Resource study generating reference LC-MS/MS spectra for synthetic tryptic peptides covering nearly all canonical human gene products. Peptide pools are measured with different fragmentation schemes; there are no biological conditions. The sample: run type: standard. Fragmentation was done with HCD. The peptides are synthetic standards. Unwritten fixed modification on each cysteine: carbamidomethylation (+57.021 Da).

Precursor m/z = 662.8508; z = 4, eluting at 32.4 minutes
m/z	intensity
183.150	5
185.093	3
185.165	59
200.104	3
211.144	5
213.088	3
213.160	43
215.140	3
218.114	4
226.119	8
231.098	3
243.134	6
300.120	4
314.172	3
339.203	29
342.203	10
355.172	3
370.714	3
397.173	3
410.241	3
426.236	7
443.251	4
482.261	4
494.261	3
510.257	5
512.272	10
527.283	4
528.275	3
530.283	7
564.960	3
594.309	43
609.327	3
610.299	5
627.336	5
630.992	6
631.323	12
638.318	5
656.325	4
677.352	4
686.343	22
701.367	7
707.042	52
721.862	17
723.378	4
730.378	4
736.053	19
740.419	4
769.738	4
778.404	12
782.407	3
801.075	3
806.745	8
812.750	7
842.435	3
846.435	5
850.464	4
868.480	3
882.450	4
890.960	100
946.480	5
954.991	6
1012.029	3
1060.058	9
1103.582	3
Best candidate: VLETSPLQPQIAPHREELGPTHQA, probability 0.99
Modified residues: none | Molecular formula: C116H186N34O37 | Error: +0.9 ppm | Order not fixed by the main ion series: V1-L2, P13-E17, G19-T21, Q23-A24
Peak labels: int PL-CO = 183.15, int SP = 185.09, a2 = 185.17, y2-H2O = 200.10, int PL = 211.14, int ET-H2O = 213.09, b2 = 213.16, int LE-CO = 215.14, y2 = 218.11, int QP = 226.12, int ET = 231.10, int LE = 243.13, int PLQ = 339.20, b3 = 342.20, y3 = 355.17, int PQIA = 410.24, int SPLQ = 426.24, b4 = 443.25, b5-H2O = 512.27, int REEL = 528.28, b5 = 530.28, y16³⁺ = 594.31, b6-H2O = 609.33, y6 = 610.30, b6 = 627.34, y12²⁺ = 686.34, y19³⁺ = 707.04, y13²⁺ = 721.86, y7 = 723.38, y20³⁺ = 736.05, b7 = 740.42, y21³⁺ = 769.74, y14²⁺ = 778.40, y22³⁺ = 812.75, y15²⁺ = 842.44, b8-H2O = 850.46, b8 = 868.48, y16-NH3²⁺ = 882.45, y16²⁺ = 890.96, y17-NH3²⁺ = 946.48, y17²⁺ = 954.99, y19²⁺ = 1060.06, y20²⁺ = 1103.58